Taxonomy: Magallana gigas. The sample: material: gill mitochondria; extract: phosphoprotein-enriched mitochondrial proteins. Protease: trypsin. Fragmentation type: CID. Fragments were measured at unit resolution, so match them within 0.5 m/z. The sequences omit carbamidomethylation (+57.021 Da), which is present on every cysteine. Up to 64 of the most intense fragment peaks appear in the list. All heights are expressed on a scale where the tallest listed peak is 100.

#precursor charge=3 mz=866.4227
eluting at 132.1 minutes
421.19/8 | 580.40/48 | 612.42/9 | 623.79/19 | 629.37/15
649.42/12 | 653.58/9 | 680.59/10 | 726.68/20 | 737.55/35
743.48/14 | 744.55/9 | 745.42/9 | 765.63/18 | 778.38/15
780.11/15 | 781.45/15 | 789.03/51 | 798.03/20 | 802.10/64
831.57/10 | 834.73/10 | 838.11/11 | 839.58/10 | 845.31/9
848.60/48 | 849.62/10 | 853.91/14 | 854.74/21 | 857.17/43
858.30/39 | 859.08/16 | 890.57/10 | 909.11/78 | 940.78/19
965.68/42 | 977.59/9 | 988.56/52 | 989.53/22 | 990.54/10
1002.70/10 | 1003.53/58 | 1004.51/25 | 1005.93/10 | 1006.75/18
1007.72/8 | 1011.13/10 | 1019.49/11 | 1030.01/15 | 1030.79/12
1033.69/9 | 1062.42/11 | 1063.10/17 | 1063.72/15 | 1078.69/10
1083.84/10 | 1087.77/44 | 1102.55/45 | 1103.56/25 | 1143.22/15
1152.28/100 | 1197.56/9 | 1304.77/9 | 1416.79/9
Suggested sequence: FFEDELTLENLSRPQLQAMCR
Match probability: 0.99
Other possibilities: none in contention
Modifications: only the fixed ones | Formula: C112H177N31O36S2 | Mass error: +1.9 ppm | Matched intensity: 46% | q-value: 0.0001 | Order taken from the database: T7-L8, P14-Q15, L16-R21
Annotation: 580.40 y9++ | 623.79 y10++ | 680.59 y11++ | 737.55 y12++ | 778.38 y6+ | 781.45 b6+ | 789.03 b13-H2O++ | 798.03 b13++ | 802.10 y13++ | 909.11 y15++ | 965.68 y16++ | 1003.53 y8+ | 1004.51 y8+ isotope | 1030.01 y17++ | 1087.77 y18++ | 1152.28 y19++